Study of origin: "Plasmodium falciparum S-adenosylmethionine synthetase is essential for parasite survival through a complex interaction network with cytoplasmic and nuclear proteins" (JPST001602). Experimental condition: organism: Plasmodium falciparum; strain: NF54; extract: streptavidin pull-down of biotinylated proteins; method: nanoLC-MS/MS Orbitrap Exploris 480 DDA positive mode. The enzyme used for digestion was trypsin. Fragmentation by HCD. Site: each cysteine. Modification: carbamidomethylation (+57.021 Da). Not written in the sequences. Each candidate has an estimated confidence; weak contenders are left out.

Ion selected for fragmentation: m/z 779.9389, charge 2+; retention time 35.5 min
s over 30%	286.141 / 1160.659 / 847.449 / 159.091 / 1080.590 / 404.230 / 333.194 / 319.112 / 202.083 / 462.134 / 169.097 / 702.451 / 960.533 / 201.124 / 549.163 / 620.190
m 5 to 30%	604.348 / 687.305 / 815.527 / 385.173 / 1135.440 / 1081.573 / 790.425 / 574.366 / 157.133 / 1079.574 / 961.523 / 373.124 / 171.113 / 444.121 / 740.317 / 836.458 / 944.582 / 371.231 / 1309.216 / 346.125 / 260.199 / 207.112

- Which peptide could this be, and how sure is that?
  GLDISEEIKNSLLK
Probability correct: 99%

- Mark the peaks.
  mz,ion
171.113,b2
260.199,y2
286.141,b3
346.125,int. SEE
371.231,int. EIK
574.366,y5
702.451,y6
815.527,y7
944.582,y8
1081.573,b10-H2O
1160.659,y10

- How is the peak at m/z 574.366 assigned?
  m/z 574.366 is assigned as y5, that is, the last 5 residues (NSLLK), charge 1+.

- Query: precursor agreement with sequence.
  The error is +1.2 ppm relative to the theoretical m/z of 779.9380.